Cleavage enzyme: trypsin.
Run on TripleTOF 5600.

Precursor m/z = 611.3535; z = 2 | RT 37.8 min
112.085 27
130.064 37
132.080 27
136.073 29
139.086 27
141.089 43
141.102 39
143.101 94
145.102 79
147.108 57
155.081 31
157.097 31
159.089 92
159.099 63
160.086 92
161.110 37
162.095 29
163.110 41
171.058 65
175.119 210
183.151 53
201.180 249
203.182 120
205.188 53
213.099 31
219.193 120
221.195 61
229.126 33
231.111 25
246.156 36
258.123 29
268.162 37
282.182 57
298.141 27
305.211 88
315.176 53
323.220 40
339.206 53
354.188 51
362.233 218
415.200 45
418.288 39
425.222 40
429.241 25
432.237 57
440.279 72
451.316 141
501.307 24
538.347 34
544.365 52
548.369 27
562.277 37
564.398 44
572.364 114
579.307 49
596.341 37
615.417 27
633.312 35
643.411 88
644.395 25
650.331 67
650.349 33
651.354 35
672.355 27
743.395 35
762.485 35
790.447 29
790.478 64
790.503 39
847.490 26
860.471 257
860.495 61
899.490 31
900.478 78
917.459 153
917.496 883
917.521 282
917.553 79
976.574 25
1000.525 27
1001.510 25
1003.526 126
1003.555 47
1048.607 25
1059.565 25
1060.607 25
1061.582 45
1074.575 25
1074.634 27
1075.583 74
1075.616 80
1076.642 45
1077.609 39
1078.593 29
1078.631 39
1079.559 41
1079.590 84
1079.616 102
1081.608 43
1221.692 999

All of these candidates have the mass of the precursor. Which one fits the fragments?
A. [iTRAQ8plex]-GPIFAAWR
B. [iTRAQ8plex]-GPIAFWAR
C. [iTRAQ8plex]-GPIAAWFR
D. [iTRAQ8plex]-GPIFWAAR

Option B. Count the b and y ions that match: 7 for A, 11 for B, 7 for C and 7 for D.

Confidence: confident
Peaks accounted for: 175.12 = y1 | 246.16 = y2 | 432.24 = y3 | 579.31 = y4 | 650.35 = y5 | 860.47 = y7 | 362.23 = b1 | 572.36 = b3 | 643.41 = b4 | 790.48 = b5 | 976.57 = b6 | 229.13 = y2-NH3 | 562.28 = y4-NH3 | 633.31 = y5-NH3 | 544.37 = a3 | 615.42 = a4 | 762.49 = a5 | 159.09 = W immonium | 305.21 = whole tag